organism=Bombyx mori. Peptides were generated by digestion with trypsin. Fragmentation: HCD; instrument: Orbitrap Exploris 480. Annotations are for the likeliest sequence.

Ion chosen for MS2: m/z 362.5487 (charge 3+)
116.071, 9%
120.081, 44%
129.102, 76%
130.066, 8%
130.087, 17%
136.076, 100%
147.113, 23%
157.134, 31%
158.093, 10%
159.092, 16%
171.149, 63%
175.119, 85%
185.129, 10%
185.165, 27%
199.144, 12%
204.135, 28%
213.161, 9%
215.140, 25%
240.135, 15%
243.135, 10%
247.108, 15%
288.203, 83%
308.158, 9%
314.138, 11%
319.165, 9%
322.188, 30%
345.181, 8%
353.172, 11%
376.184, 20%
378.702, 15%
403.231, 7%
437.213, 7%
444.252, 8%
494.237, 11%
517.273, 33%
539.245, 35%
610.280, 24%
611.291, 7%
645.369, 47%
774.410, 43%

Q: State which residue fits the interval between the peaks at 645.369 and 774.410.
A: The spacing comes out at 129.041. That corresponds to glutamate (E), residue mass 129.043.

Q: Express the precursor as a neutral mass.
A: A neutral mass of 1084.624 Da follows from (m/z − 1.00728) × 3.

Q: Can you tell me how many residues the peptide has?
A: A total of 9 residues.

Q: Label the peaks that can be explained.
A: 158.093 (y1-NH3), 171.149 (a2), 175.119 (y1), 199.144 (b2), 288.203 (y2), 378.702 (y6-H2O^2+), 403.231 (y3), 444.252 (y7^2+), 517.273 (y4), 645.369 (y5), 774.410 (y6)

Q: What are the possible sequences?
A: {"VVLEKNDLR": 0.99}